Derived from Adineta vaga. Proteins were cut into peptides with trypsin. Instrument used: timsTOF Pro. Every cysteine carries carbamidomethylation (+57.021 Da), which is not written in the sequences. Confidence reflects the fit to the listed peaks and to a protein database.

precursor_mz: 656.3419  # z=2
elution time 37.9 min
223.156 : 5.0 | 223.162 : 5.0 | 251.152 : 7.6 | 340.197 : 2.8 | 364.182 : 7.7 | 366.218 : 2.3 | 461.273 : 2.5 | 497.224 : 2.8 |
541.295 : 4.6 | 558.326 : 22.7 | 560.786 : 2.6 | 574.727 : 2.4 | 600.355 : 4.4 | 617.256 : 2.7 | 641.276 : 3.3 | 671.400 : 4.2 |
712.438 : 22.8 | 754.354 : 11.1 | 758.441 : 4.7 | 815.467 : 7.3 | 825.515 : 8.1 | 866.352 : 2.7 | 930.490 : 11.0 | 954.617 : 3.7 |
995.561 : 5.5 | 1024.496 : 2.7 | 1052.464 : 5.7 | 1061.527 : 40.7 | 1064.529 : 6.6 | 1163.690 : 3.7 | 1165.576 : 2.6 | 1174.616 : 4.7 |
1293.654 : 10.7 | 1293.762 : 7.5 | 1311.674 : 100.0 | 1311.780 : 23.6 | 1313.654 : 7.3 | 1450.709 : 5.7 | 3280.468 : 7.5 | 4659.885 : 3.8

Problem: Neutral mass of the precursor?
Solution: Multiplying (m/z − 1.00728) by 2 gives a neutral mass of 1310.669 Da.

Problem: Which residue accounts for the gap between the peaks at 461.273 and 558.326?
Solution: Gap: 97.053 | Match: proline (P) | Residue mass: 97.053

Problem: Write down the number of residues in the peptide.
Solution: Number of residues: 12.

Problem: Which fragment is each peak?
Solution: y4 at 461.273; y5 +P at 558.326; y6 +L at 671.400; y7 +S at 758.441; y8 +G at 815.467; y9 +D at 930.490; y10 +M at 1061.527; y11 +I at 1174.616; b2 +HI at 251.152; b4 +MD at 497.224; b6 +GS at 641.276; b7 +L at 754.354; b10 +PNS at 1052.464; b11 +L at 1165.576; y5-NH3 at 541.295; b3-H2O at 364.182; a2 at 223.156; a10 at 1024.496; parent at 1311.674

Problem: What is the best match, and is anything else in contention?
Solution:
1. HIMDGSLPNSLK, 99%